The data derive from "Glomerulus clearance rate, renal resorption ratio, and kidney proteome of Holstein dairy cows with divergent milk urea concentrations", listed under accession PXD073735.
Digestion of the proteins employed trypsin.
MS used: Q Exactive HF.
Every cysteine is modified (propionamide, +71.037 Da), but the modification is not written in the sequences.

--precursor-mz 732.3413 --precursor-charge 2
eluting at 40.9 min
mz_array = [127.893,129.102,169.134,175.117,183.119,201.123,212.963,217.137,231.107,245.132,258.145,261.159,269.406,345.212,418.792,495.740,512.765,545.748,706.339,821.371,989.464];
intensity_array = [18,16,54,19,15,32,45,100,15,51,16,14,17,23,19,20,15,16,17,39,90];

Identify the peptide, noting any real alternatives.
LMETPAN(+0.98)EMTPTK - 0.98

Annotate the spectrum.
- a2, 217.137
- y9, 989.464
- b2, 245.132
- y7, 821.371
- y3, 345.212
- y6, 706.339
- y10²⁺, 545.748
- y1-H2O, 129.102

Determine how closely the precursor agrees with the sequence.
Theoretical m/z = 732.3415, thus error = -0.2 ppm.

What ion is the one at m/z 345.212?
The m/z 345.212 peak is y3, meaning the last 3 residues (PTK), charge 1+.

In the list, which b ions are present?
b2.